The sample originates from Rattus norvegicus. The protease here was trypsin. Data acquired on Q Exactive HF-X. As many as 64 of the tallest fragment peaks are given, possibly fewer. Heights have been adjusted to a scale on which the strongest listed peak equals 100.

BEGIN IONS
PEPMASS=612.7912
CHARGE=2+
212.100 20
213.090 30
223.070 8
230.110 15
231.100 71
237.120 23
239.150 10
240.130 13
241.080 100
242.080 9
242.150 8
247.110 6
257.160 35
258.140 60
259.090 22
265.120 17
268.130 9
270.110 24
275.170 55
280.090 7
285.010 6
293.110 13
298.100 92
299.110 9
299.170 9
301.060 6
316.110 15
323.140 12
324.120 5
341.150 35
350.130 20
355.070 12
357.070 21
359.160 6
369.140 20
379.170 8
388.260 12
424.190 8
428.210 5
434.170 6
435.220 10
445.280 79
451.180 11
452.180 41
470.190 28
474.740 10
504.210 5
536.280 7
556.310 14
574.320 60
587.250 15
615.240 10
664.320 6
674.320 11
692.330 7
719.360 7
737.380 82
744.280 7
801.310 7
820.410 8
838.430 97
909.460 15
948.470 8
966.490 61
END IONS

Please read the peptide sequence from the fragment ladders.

The precursor sits at m/z 612.7912 with charge 2+, so the neutral mass is 1223.568 Da.

From a start of water plus a proton (19.018), the y ions read from the C-terminal end:
y2 275.170: +256.152 = possibly K + Q (order not shown)
y3 388.260: +113.090 = L/I
y4 445.280: +57.020 = G
y5 574.320: +129.040 = E
y6 737.380: +163.060 = Y
y7 838.430: +101.050 = T
y8 909.460: +71.030 = A
y9 966.490: +57.030 = G
Remainder from the last y ion to MH+: 258.09 = a mass that would fit E + E

Here is the b series, read from the N-terminus and starting from a proton (1.007):
b2 259.090: +258.083 = a mass that would fit E + E
b3 316.110: +57.020 = G

Combined: [gap 258.083]GATYEGL[gap 256.152]. These steps give only the mass of each gap. Mass does not tell L from I, so L stands for either.

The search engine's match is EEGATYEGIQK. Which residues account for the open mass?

258.083: EE, 258.085 by calculation
256.152: QK, 256.154 by calculation
The peptide's calculated mass is 1223.567 Da.

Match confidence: very strong, 99%
Fragment ions:
231.100 a2
241.080 b2-H2O
242.150 int. IQ
257.160 y2-H2O
258.140 y2-NH3
259.090 b2
265.120 int. TY
275.170 y2
293.110 int. YE
298.100 b3-H2O
299.170 int. GIQ
316.110 b3
369.140 b4-H2O
388.260 y3
428.210 int. EGIQ
445.280 y4
451.180 int. TYEG
470.190 b5-H2O
474.740 y9-H2O 2+
556.310 y5-H2O
574.320 y5
719.360 y6-H2O
737.380 y6
820.410 y7-H2O
838.430 y7
909.460 y8
948.470 y9-H2O
966.490 y9